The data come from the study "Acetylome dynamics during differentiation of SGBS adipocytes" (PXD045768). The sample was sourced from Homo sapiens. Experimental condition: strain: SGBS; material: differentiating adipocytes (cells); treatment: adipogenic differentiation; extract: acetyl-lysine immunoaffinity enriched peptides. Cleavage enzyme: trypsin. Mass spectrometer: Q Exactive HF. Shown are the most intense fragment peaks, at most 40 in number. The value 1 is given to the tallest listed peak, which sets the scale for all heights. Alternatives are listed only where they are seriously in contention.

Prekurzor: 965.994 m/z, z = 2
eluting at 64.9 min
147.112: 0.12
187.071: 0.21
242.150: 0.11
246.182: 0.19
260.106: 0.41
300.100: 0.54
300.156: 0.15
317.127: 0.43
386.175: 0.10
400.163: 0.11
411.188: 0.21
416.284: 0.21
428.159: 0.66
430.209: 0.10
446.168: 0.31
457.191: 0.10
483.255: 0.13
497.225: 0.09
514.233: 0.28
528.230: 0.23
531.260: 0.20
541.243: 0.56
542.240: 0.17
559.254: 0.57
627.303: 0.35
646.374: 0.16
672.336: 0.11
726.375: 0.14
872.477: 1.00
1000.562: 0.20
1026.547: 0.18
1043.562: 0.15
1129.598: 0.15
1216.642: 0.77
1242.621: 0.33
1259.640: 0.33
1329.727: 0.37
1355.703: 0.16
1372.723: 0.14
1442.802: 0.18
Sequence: EGMQLISEK[Carbamyl]PETEAVVK (confidence 70%); other (confidence 30%)
Precursor neutral mass: 1929.973 Da
Peak identities:
147.112: 0.12 y1
187.071: 0.21 b2
242.150: 0.11 internal QL
246.182: 0.19 y2
260.106: 0.41 internal MQ
300.100: 0.54 b3-H2O
300.156: 0.15 internal EAV
317.127: 0.43 internal GMQ
386.175: 0.10 ?
400.163: 0.11 ?
411.188: 0.21 ?
416.284: 0.21 y4
428.159: 0.66 b4-H2O
430.209: 0.10 internal GMQL
446.168: 0.31 b4
457.191: 0.10 internal PETE
483.255: 0.13 ?
497.225: 0.09 ?
514.233: 0.28 ?
528.230: 0.23 internal PETEA
531.260: 0.20 a5
541.243: 0.56 b5-H2O
542.240: 0.17 ?
559.254: 0.57 b5
627.303: 0.35 ?
646.374: 0.16 y6
672.336: 0.11 b6
726.375: 0.14 ?
872.477: 1.00 y8
1000.562: 0.20 ?
1026.547: 0.18 y9-NH3
1043.562: 0.15 y9
1129.598: 0.15 ?
1216.642: 0.77 ?
1242.621: 0.33 y11-NH3
1259.640: 0.33 y11
1329.727: 0.37 ?
1355.703: 0.16 y12-NH3
1372.723: 0.14 y12
1442.802: 0.18 ?